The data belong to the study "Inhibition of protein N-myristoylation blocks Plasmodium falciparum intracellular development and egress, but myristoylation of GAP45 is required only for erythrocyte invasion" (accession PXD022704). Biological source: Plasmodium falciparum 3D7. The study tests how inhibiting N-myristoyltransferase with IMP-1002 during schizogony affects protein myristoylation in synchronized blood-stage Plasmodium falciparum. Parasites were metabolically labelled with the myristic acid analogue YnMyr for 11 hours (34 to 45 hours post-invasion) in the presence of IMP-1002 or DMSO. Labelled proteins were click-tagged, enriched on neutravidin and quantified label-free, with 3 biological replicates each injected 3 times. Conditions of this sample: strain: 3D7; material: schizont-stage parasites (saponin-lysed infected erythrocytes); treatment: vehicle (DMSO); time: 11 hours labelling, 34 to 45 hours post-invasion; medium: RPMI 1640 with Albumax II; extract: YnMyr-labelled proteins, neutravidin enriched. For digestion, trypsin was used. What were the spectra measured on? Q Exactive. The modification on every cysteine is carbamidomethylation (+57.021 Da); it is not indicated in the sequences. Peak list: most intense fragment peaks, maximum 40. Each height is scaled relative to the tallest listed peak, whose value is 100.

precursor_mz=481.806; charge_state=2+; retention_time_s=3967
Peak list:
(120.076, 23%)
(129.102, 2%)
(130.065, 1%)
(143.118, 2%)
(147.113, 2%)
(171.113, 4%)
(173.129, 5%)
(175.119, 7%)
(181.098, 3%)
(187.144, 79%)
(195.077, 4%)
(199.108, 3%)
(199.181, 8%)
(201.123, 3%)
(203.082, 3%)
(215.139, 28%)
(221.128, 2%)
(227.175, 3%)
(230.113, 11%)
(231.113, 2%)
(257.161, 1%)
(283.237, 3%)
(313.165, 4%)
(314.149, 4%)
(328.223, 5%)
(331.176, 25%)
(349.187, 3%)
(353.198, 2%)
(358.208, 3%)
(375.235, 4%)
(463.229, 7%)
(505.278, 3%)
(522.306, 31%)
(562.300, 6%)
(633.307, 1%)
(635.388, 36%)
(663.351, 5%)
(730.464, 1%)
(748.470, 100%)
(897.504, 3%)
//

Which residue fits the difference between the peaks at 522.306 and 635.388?
The spacing comes out at 113.082. That corresponds to leucine or isoleucine (L/I), residue mass 113.084.

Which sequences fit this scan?
TILLFTVR (99%)

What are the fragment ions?
175.119 is y1, 375.235 is y3, 522.306 is y4, 635.388 is y5, 748.470 is y6, 215.139 is b2, 328.223 is b3, 257.161 is y2-NH3, 358.208 is y3-NH3, 505.278 is y4-NH3, 730.464 is y6-H2O, 187.144 is a2, 173.129 is int. TV-CO, 199.181 is int. IL-CO, 201.123 is int. TV, 227.175 is int. IL

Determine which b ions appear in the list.
b2 and b3.

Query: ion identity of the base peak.
m/z 748.470 corresponds to y6, i.e. the last 6 residues (LLFTVR), charge 1+.

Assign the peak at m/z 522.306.
For m/z 522.306, the assignment is y4: the last 4 residues (FTVR), charge 1+.

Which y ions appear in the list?
y1, y3, y4, y5 and y6.